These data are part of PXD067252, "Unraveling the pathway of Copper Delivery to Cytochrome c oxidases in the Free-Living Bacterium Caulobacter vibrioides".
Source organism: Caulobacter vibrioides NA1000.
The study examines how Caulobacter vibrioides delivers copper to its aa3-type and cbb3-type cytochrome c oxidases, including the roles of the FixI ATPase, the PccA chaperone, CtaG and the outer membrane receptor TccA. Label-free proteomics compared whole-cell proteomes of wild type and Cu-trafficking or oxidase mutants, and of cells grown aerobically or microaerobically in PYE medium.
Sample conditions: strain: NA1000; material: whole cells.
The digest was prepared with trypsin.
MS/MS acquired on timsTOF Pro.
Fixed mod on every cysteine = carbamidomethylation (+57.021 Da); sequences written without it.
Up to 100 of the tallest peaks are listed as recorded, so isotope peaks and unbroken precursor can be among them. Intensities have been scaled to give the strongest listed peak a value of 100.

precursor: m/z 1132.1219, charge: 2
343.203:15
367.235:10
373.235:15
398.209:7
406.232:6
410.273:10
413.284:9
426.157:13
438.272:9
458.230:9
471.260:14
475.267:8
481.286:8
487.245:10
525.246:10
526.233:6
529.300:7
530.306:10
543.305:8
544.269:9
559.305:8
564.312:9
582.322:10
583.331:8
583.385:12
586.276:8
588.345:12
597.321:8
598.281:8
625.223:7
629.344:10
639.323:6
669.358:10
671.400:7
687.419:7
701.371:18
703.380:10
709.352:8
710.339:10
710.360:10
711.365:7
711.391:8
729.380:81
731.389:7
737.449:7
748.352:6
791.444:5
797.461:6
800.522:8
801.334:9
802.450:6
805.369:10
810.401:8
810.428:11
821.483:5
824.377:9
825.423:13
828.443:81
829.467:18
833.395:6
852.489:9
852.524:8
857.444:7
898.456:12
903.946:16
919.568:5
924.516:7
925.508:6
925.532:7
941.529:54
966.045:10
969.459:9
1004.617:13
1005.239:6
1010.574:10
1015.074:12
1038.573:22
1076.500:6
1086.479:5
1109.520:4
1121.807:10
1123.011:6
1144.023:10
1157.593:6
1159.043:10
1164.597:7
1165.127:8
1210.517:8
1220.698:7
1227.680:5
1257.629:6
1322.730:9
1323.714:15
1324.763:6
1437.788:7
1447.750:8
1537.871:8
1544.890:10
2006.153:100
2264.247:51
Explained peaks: 475.267 y(5), 588.345 y(6), 687.419 y(7), 1322.730 y(12), 543.305 b(6), 729.380 b(8), 828.443 b(9), 941.529 b(10), 1038.573 b(11), 458.230 y(5)-17, 367.235 b(4)-18, 438.272 b(5)-18, 582.322 b(7)-18, 810.428 b(9)-18
Proposed peptide: TVALASGEVIPYDFLVLATGAR, 0.90
Mods: none; Elemental formula: C104H167N25O31; Monoisotopic mass: 2262.2260 Da; Mass error: +1.4 ppm; Explained intensity: 27%; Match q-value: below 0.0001; Precursor neutral mass: 2262.229 Da; Order not fixed by the main ion series: T1-S6, G7-E8, Y12-L15, A18-R22